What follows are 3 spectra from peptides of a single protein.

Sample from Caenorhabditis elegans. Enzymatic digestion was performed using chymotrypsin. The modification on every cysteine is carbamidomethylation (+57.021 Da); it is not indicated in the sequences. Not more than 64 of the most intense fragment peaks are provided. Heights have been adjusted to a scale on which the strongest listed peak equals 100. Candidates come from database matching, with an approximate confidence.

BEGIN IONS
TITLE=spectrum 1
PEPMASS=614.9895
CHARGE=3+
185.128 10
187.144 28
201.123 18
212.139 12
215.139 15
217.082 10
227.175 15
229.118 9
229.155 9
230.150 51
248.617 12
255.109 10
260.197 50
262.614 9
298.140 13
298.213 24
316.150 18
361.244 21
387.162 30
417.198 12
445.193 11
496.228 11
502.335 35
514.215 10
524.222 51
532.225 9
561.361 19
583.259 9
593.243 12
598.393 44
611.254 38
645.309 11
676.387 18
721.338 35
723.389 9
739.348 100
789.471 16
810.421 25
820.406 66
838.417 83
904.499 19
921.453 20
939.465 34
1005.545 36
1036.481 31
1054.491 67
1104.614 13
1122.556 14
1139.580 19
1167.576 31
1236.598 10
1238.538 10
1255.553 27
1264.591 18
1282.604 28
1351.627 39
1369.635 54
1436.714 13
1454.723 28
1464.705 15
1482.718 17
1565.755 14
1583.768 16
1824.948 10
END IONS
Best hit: DRDHSKVTDIDSLTKL - 0.99
Peak identities:
187.14  internal-LT-CO
201.12  internal-VT
212.14  internal-TK-H2O
215.14  internal-LT
217.08  internal-TD
229.12  internal-DI
229.16  y_4-NH3^2+
230.15  internal-TK
255.11  b_2-NH3
260.20  y_2
262.61  b_4^2+
298.14  internal-VTD-H2O
316.15  internal-VTD
361.24  y_3
387.16  b_3
417.20  internal-DSLT
445.19  internal-TDID
496.23  a_4
524.22  b_4
561.36  y_5
583.26  a_5
593.24  b_5-H2O
611.25  b_5
676.39  y_6
721.34  b_6-H2O
739.35  b_6
789.47  y_7
810.42  a_7
820.41  b_7-H2O
838.42  b_7
904.50  y_8
921.45  b_8-H2O
939.47  b_8
1005.55  y_9
1036.48  b_9-H2O
1054.49  b_9
1104.61  y_10
1139.58  a_10
1167.58  b_10
1264.59  b_11-H2O
1282.60  b_11
1351.63  b_12-H2O
1369.64  b_12
1454.72  a_13
1464.71  b_13-H2O
1482.72  b_13
1565.76  b_14-H2O
1583.77  b_14

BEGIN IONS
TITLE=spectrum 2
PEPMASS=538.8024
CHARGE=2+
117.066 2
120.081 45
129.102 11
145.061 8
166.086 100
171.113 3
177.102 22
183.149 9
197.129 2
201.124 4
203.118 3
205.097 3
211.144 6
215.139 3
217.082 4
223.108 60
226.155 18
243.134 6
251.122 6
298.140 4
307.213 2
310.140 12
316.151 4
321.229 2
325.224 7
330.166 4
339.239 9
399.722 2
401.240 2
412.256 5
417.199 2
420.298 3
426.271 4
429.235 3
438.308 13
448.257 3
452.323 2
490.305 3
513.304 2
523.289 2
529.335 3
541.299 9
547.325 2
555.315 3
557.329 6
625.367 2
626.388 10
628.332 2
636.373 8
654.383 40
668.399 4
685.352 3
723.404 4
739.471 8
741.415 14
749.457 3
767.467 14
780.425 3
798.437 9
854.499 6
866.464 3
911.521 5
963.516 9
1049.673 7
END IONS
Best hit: LPKVSEISGF - 0.99
Peak identities:
117.07  internal-SG-CO
120.08  immonium F
145.06  internal-SG
166.09  y_1
183.15  a_2
201.12  internal-IS
205.10  y_2-H2O
211.14  b_2
215.14  internal-EI-CO
217.08  internal-SE
223.11  y_2
226.16  internal-PK
243.13  internal-EI
298.14  internal-VSE-H2O
310.14  y_3
316.15  internal-VSE
321.23  b_3-H2O
325.22  internal-PKV
330.17  internal-SEI
339.24  b_3
412.26  internal-PKVS
417.20  internal-SEIS
420.30  b_4-H2O
429.24  internal-VSEI
438.31  b_4
541.30  internal-PKVSE
626.39  a_6
636.37  b_6-H2O
654.38  b_6
739.47  a_7
749.46  b_7-H2O
767.47  b_7
854.50  b_8
866.46  y_8
911.52  b_9
963.52  y_9

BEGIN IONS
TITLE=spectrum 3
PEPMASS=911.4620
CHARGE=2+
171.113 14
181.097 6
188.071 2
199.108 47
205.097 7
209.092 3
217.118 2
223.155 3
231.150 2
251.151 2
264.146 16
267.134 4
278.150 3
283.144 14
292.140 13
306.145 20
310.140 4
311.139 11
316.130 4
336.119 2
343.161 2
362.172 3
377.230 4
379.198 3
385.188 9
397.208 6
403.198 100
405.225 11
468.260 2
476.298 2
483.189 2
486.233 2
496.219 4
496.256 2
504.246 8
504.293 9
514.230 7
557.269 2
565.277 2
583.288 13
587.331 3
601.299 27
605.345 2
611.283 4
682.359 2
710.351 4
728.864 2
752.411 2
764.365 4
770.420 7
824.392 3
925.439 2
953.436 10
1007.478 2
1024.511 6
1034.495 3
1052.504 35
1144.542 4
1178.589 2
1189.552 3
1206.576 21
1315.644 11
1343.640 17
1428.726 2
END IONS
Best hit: KFGYDVNEVPGHIVTF - 0.99
Peak identities:
267.13  y_2
292.14  internal-PGH
336.12  internal-GYD
343.16  internal-VNE
405.23  internal-PGHI
468.26  a_4
483.19  internal-FGYD
496.26  b_4
504.29  internal-PGHIV
583.29  a_5
611.28  b_5
682.36  a_6
710.35  b_6
728.86  b_13^2+
752.41  y_7-H2O
770.42  y_7
824.39  b_7
925.44  a_8
953.44  b_8
1024.51  a_9
1034.50  b_9-H2O
1052.50  b_9
1178.59  a_11
1189.55  b_11-NH3
1206.58  b_11
1315.64  a_12
1343.64  b_12

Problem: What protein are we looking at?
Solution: Putative phospholipase B-like 3 (Y54F10AM.8, Q9BL07).

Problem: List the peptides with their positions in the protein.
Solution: KFGYDVNEVPGHIVTF (263-278), LPKVSEISGF (412-421), DRDHSKVTDIDSLTKL (443-458).

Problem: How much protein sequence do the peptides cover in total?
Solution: 42 out of 581 residues (7%).